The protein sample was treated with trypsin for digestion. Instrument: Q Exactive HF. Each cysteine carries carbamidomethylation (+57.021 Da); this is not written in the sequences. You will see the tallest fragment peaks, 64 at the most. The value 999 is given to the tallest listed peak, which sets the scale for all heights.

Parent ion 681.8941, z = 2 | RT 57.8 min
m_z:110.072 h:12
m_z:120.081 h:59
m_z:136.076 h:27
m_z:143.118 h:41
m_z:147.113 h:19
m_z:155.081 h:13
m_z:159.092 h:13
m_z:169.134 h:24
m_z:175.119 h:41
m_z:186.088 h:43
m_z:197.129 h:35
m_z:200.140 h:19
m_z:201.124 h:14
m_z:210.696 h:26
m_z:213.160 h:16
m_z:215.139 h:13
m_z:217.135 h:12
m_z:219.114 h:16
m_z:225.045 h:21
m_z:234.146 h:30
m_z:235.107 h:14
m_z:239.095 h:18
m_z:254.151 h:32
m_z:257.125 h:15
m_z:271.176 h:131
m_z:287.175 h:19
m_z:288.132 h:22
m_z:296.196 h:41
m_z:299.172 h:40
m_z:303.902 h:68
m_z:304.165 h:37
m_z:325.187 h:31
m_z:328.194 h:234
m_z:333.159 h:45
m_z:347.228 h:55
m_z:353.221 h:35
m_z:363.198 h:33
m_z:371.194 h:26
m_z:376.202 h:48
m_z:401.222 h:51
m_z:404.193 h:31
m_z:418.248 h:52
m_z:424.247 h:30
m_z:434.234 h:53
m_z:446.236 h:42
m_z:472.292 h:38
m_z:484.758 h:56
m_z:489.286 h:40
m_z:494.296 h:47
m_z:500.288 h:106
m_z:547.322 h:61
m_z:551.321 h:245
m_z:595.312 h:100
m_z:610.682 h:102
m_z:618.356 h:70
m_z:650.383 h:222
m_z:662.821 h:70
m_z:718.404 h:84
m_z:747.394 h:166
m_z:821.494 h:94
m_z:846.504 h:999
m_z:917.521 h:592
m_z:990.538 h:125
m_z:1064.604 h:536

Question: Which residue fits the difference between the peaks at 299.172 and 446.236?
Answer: Peak-to-peak difference 147.064; matches phenylalanine (F), residue mass 147.068.

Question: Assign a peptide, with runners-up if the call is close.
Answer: AGGIFAPVVGFLSK
Match probability: 99%

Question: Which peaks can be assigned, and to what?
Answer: [(120.08, "imm. F"), (147.11, "y1"), (169.13, "internal PV-CO"), (186.09, "b3"), (197.13, "internal PV"), (201.12, "internal LS"), (219.11, "internal FA"), (234.15, "y2"), (271.18, "a4"), (296.20, "internal PVV"), (299.17, "b4"), (304.17, "internal VGF"), (347.23, "y3"), (353.22, "internal PVVG"), (446.24, "b5"), (494.30, "y4"), (500.29, "internal PVVGF"), (551.32, "y5"), (650.38, "y6"), (846.50, "y8"), (1064.60, "y10")]
Likely also present: LVDYSVSSVTAGIEALASTR, charge 3, m/z 680.36; its peaks: y1 175.12, b2 213.16, y3 363.20, y4 434.23, y5 547.32, y6 618.36, y7 747.39